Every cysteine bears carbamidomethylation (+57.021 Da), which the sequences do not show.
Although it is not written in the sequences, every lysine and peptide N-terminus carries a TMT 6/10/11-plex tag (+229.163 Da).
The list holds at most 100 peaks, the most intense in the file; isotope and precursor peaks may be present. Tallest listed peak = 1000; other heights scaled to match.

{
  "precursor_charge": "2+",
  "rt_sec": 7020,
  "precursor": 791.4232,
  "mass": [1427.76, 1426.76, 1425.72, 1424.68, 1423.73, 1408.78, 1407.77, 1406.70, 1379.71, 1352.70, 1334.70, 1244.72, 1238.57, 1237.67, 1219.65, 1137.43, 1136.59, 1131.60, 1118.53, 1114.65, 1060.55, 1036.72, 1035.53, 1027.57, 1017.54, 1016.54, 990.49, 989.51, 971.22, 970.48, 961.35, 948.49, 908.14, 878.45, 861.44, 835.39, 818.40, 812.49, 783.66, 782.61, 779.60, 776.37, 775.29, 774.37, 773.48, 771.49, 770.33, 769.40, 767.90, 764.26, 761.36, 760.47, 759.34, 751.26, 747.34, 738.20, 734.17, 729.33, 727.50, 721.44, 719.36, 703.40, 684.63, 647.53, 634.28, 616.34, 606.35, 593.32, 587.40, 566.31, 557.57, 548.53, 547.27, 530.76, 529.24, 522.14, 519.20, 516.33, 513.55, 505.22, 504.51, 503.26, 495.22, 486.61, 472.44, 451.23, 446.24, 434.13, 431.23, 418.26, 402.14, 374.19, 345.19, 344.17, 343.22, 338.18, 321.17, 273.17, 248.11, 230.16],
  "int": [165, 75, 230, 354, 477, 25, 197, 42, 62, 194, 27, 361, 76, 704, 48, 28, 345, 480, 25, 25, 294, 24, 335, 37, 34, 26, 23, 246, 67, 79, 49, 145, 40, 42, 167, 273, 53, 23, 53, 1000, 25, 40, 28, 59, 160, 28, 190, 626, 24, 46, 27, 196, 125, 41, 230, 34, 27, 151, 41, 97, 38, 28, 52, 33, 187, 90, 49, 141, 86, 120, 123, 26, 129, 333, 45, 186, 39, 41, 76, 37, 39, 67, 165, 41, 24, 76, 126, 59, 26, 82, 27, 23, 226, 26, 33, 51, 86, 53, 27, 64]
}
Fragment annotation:
  338.18 y2
  451.23 y3
  593.32 y5
  721.44 y6
  835.39 y7
  948.49 y8
  1035.53 y9
  1136.59 y10
  1237.67 y11
  345.19 b1
  446.24 b2
  547.27 b3
  634.28 b4
  747.34 b5
  861.44 b6
  989.51 b7
  1060.55 b8
  1131.60 b9
  1244.72 b10
  1407.77 b11
  321.17 y2-NH3
  505.22 y4-NH3
  703.40 y6-H2O
  818.40 y7-NH3
  1017.54 y9-H2O
  1118.53 y10-H2O
  1219.65 y11-H2O
  529.24 b3-H2O
  616.34 b4-H2O
  729.33 b5-H2O
  1114.65 b9-NH3
  418.26 a2
  519.20 a3
  606.35 a4
  719.36 a5
  1379.71 a11
  782.61 precursor-H2O++
  990.49 b7 isotope
  1036.72 y9 isotope
  1137.43 y10 isotope
  1238.57 y11 isotope
  1408.78 b11 isotope
Proposed peptide: DTTSLNQAALYR
Match probability: 0.99
Other contenders: none found
Modifications: only the fixed ones
Elemental formula: C65[13C]4H113N18[15N]O23
Mass error: -2.7 ppm
Explained intensity: 56%
Cleavages seen: 11 of 11
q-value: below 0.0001
From protein: Peroxisomal multifunctional enzyme type 2 (Hsd17b4, P97852)
Residues: 494-505
Species: Rattus norvegicus

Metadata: Species sampled: Rattus norvegicus. Recorded for this sample: strain: Han Wistar (RjHan:WI); time: 12 weeks on diet; diet: CDAA and CSAA animals mixed in one TMT plex. Proteolytic enzyme: trypsin. Fragmentation: CID; instrument: Orbitrap Fusion Lumos. Expect fragment mass errors of up to 0.5 m/z.